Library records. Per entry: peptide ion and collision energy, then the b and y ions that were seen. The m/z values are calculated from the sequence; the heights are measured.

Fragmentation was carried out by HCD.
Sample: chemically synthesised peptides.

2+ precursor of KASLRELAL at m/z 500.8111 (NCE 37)
132.102 13 y1
200.139 4 b2
203.139 7 y2
343.203 4 b6(2+)
399.745 4 b7(2+)
400.255 2 b4
435.264 3 b8(2+)
556.357 2 b5
601.367 7 y5
685.399 5 b6
714.451 9 y6
798.483 5 b7
801.483 73 y7
869.520 6 b8
872.520 100 y8

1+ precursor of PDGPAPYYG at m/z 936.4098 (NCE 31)
213.087 10 b2
239.103 16 y2
270.108 36 b3
367.161 10 b4
402.166 12 y3
438.198 89 b5
499.219 100 y4
535.251 14 b6
570.256 6 y5
667.309 10 y6
698.314 22 b7
724.330 9 y7
861.378 10 b8

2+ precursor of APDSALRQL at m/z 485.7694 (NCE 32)
132.102 7 y1
169.097 11 b2
260.160 2 y2
284.124 8 b3
371.156 5 b4
416.262 11 y3
420.222 1 b8(2+)
450.251 62 y8(2+)
529.346 20 y4
600.383 21 y5
687.415 69 y6
711.378 2 b7
802.442 100 y7
839.437 1 b8
899.495 11 y8

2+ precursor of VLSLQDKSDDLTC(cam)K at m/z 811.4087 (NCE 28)
147.113 6 y1
213.160 25 b2
300.192 25 b3
307.143 44 y2
408.191 25 y3
521.275 25 y4
605.274 6 y10(2+)
636.302 19 y5
656.361 6 b6
661.816 25 y11(2+)
705.332 100 y12(2+)
761.875 31 y13(2+)
838.361 25 y7
966.456 25 y8
986.515 12 b9
1081.483 38 y9
1101.542 19 b10
1209.542 25 y10
1214.626 6 b11
1315.674 12 b12
1322.626 12 y11
1409.658 31 y12

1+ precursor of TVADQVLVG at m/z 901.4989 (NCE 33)
175.108 5 y2
201.123 63 b2
272.160 29 b3
387.187 42 b4
515.246 91 b5
515.319 3 y5
614.314 100 b6
727.398 34 b7
826.467 9 b8

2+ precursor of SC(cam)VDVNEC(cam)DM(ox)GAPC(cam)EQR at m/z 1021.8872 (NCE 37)
175.119 18 y1
248.070 71 b2
303.178 29 y2
347.138 11 b3
432.220 6 y3
462.165 26 b4
561.234 3 b5
592.251 4 y4
689.304 100 y5
760.341 11 y6
804.319 2 b7
817.362 25 y7
964.398 8 y8
1079.424 2 y9
1239.455 7 y10
1368.498 3 y11
1482.541 4 y12